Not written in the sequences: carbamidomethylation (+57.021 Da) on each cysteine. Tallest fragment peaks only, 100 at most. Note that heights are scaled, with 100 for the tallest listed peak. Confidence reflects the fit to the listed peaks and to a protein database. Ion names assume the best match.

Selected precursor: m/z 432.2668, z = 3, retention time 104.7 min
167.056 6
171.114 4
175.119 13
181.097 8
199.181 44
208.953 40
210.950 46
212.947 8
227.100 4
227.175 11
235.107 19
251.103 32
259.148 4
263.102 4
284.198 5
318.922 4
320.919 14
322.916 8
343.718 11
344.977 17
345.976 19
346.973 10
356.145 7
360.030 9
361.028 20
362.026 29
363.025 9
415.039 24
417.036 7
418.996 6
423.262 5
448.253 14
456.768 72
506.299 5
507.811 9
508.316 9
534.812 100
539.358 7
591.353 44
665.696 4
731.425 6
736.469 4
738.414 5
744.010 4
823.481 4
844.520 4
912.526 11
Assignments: y1+ +R = 175.119 | y5++ = 343.718 | y7+ +PE = 912.526 | y7++ = 456.768 | y8++ +V = 506.299 | y9++ +G = 534.812 | y10++ +L = 591.353 | b2+ +LL = 227.175 | b3+ +G = 284.198 | y7-NH3++ = 448.253 | a2+ = 199.181 | LG internal = 171.114 | PE internal = 227.100 | PEE internal = 356.145 | PEEILR internal = 738.414
Plausible peptides:
#1 LLGVPEEILRR | 99%
Modified residues: none; Formula: C58H103N17O16; Monoisotopic mass: 1293.7769 Da; Precursor mass error: +1.3 ppm; Matched intensity: 47%; Backbone bonds with an ion: 6 of 10; Protein's organism: Aquifex aeolicus; Precursor neutral mass: 1293.779 Da

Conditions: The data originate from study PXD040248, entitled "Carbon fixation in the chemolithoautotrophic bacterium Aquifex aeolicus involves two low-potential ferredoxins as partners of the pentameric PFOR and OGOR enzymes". The sample was taken from Aquifex aeolicus. Recorded for this sample: strain: VF5; material: cells; medium: SME mineral medium with H2/CO2 and thiosulfate; time: late exponential phase; extract: soluble fraction. Proteolysis: trypsin. Spectra were recorded on Q Exactive using HCD fragmentation.